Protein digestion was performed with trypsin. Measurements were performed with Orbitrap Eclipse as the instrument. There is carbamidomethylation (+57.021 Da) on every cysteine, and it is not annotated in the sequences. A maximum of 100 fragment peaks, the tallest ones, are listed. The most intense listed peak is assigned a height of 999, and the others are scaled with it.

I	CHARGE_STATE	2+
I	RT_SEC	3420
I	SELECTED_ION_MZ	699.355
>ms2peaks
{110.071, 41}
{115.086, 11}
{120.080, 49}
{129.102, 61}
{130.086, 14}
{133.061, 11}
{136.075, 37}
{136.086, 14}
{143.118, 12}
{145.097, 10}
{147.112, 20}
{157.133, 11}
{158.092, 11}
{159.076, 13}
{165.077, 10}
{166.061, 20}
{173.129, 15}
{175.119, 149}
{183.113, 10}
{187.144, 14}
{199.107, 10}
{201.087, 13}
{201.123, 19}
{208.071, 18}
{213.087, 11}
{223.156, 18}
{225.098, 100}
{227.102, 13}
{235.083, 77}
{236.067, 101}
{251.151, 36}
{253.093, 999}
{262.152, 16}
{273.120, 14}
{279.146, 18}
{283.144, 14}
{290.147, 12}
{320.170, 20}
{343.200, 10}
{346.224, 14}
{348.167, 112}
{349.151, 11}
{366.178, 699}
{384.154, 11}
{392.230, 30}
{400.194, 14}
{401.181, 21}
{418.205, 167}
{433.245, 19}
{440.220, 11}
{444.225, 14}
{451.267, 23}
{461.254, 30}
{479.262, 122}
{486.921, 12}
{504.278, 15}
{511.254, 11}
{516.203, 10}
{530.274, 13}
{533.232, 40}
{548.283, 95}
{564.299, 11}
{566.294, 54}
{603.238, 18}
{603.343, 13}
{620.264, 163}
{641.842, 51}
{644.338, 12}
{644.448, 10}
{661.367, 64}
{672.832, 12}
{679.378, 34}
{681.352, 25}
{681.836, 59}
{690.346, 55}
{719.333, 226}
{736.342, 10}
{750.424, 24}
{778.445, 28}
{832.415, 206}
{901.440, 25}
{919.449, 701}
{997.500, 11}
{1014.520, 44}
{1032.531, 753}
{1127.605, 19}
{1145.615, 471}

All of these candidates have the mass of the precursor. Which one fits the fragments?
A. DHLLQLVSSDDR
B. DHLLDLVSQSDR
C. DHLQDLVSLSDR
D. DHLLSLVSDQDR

DHLLSLVSDQDR, candidate D. How many b and y ions does each candidate match? 9 for A, 9 for B, 7 for C and 18 for D.

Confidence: 99%
Interpreted peaks: 110.071 is Imm-H; 158.092 is y1-NH3; 173.129 is internal-LS-CO; 175.119 is y1; 183.113 is internal-LS-H2O; 201.123 is internal-LS; 223.156 is internal-HL-CO; 225.098 is a2; 235.083 is b2-H2O; 251.151 is internal-HL; 253.093 is b2; 273.120 is y2-NH3; 290.147 is y2; 348.167 is b3-H2O; 366.178 is b3; 400.194 is y3-H2O; 401.181 is y3-NH3; 418.205 is y3; 433.245 is b8++; 451.267 is a4; 461.254 is b4-H2O; 479.262 is b4; 516.203 is y4-NH3; 533.232 is y4; 548.283 is b5-H2O; 566.294 is b5; 603.238 is y5-NH3; 620.264 is y5; 641.842 is y11++; 661.367 is b6-H2O; 679.378 is b6; 690.346 is precursor-H2O++; 719.333 is y6; 778.445 is b7; 832.415 is y7; 901.440 is y8-H2O; 919.449 is y8; 1014.520 is y9-H2O; 1032.531 is y9; 1127.605 is y10-H2O; 1145.615 is y10